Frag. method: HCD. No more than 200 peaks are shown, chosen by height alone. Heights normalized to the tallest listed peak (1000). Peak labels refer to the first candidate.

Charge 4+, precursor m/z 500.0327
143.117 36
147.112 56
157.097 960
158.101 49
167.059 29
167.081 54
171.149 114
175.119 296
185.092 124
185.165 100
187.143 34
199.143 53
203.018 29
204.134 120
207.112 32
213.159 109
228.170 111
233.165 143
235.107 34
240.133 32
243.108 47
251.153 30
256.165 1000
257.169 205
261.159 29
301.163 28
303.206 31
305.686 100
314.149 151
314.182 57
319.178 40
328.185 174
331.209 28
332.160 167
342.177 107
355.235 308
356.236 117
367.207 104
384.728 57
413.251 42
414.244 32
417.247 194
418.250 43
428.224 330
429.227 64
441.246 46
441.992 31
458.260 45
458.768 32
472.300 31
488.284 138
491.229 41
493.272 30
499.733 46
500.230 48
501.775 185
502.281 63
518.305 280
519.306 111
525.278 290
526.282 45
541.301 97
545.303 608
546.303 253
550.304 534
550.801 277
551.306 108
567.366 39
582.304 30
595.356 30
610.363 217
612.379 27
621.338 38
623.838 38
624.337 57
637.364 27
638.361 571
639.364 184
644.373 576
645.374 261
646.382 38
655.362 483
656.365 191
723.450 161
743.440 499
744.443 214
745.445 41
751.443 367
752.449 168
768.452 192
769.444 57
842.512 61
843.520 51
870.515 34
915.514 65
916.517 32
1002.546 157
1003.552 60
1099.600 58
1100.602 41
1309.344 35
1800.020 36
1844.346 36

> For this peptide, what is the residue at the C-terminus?
Arginine, R.

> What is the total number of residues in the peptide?
The peptide is 16 residues long.

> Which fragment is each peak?
y1+ +R 175.12, y4+ +SQK 518.31, y5+ +H 655.36, y5++ 328.19, y6+ +I 768.45, y6++ 384.73, y7+ +F 915.51, y7++ 458.26, y8+ +S 1002.55, y8++ 501.78, y9+ +P 1099.60, y9++ 550.30, y9+++ 367.21, y10++ +F 623.84, b1+ +[Carbamyl]-I 157.10, b3+ +RD 428.22, b4+ +P 525.28, b5+ +I 638.36, b6+ +L 751.44, y3-NH3+ 414.24, y5-H2O++ 319.18, y9-H2O++ 541.30, b5-NH3+ 621.34, b7-NH3++ 441.25, a5+ 610.36, a6+ 723.45, int PS-H2O 167.08, int PS 185.09, int SF-CO 207.11, int LF-CO 233.17, int SF 235.11, int LF 261.16, int FPS-H2O 314.15, int FPS 332.16, int PSFIH 582.30, b1+ isotope 158.10, b3+ isotope 429.23, y8++ isotope 502.28, y4+ isotope 519.31, b4+ isotope 526.28, y9++ isotope 550.80, y9++ 2nd isotope 551.31, y10++ isotope 624.34, b5+ isotope 639.36, y5+ isotope 656.37, b6+ isotope 752.45, y7+ isotope 916.52, y8+ isotope 1003.55, y9+ isotope 1100.60

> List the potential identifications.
{"[Carbamyl]-IRDPILFPSFIHSQKR": "99%"}

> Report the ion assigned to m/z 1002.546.
mz=1002.546; ion=y8+; description=the last 8 residues (SFIHSQKR), charge 1+

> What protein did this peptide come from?
Catalase (CAT, P04040), residues 155 to 170.

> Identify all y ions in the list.
y1, y4, y5, y6, y7, y8, y9 and y10.

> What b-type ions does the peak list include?
b1, b3, b4, b5 and b6.